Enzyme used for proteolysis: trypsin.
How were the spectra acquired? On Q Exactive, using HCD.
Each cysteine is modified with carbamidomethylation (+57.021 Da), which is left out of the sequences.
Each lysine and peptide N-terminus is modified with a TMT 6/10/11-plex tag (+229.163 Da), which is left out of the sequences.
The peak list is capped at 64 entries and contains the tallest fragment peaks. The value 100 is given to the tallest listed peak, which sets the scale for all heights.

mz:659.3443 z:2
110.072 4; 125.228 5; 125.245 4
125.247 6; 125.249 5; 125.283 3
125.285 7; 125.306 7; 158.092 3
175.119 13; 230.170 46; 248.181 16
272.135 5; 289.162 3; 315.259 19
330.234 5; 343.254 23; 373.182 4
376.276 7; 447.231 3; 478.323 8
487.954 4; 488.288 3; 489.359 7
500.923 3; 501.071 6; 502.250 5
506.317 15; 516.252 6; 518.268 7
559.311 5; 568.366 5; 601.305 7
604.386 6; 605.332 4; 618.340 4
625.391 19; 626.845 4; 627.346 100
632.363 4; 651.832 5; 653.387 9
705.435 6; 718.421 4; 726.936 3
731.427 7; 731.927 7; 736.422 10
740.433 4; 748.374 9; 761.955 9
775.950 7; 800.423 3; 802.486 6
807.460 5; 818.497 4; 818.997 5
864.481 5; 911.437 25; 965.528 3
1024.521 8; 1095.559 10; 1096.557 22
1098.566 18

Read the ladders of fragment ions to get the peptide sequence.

The precursor ion (m/z 659.3443, charge 2+) has a neutral mass of 1316.674 Da.

y ladder from the C-terminus, baseline water + proton = 19.018:
y1 175.119: +156.101 = R
y2 289.162: +114.043 = N
y4 447.231: +158.069 = a mass that would fit A + S, or G + T
y5 518.268: +71.037 = A
Subtracting the last y ion from MH+: 799.41 = a stretch that the mass alone does not identify

b-ion ladder, read starting at the N-terminus, from a single proton (1.007):
b1 343.254: +342.247 = L/I with the terminal +229.16
b2 506.317: +163.063 = Y
b3 653.387: +147.070 = F
b4 800.423: +147.036 = M(+15.99)

So far the sequence reads LYFM(ox)A<158.069>NR, with masses in place of the unread parts. L stands for leucine or isoleucine, which have the same mass.

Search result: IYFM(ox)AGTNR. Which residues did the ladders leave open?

158.069 Da is GT, whose residues add up to 158.069.
Peptide mass: 1316.675 Da (calculated).

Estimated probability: 99%
Ions assigned: 175.119 y1, 289.162 y2, 447.231 y4, 518.268 y5, 343.254 b1, 506.317 b2, 653.387 b3, 800.423 b4, 158.092 y1-NH3, 272.135 y2-NH3, 373.182 y3-NH3, 601.305 y6-CH4SO, 748.374 y7-CH4SO, 911.437 y8-CH4SO, 736.422 b4-CH4SO, 807.460 b5-CH4SO, 864.481 b6-CH4SO, 965.528 b7-CH4SO, 315.259 a1, 478.323 a2, 625.391 a3, 627.346 precursor-CH4SO(2+), 230.170 whole tag